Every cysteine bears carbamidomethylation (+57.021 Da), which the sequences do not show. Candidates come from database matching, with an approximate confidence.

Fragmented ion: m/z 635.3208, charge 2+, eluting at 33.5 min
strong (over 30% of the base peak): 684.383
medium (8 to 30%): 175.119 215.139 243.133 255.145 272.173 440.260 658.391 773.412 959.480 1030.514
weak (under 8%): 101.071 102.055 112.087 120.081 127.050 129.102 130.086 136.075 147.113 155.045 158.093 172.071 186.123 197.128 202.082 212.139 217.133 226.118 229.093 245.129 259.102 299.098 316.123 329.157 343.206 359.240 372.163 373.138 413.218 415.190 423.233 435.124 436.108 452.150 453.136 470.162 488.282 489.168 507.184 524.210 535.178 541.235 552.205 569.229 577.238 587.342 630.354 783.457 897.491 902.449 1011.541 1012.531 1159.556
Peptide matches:
  GNSNNVPFPAPR: confident, 99%
Elemental formula: C55H84N18O17; Calculated monoisotopic mass: 1268.6262 Da; Precursor error: +0.7 ppm; Cleavages seen: 10 of 11; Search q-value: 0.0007; Protein match: Uncharacterized protein (PHATR_46709, B5Y3J3); Location: 94-105; Observed mass: 1268.627 Da; Order not fixed by the main ion series: G1-N2
Fragment annotation: 175.119 (y1), 272.173 (y2), 343.206 (y3), 440.260 (y4), 587.342 (y5), 684.383 (y6), 783.457 (y7), 897.491 (y8), 1011.541 (y9), 172.071 (b2), 259.102 (b3), 158.093 (y1-NH3), 255.145 (y2-NH3), 423.233 (y4-NH3), 155.045 (b2-NH3), 470.162 (b5-NH3), 569.229 (b6-NH3), 197.128 (int(VP)), 202.082 (int(NS)), 217.133 (int(PF-CO)), 229.093 (int(NN)), 245.129 (int(PF)), 316.123 (int(NSN)), 413.218 (int(PFPA)), 415.190 (int(SNNV)), 112.087 (immonium R-NH3), 120.081 (immonium F)

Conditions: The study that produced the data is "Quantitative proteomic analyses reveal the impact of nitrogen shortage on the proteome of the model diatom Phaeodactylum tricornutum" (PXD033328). The sample was sourced from Phaeodactylum tricornutum. Sample conditions: strain: Pt1 CCMP2561; material: cells; time: 7 days. Digest: trypsin. Recorded with HCD fragmentation (instrument: Q Exactive HF).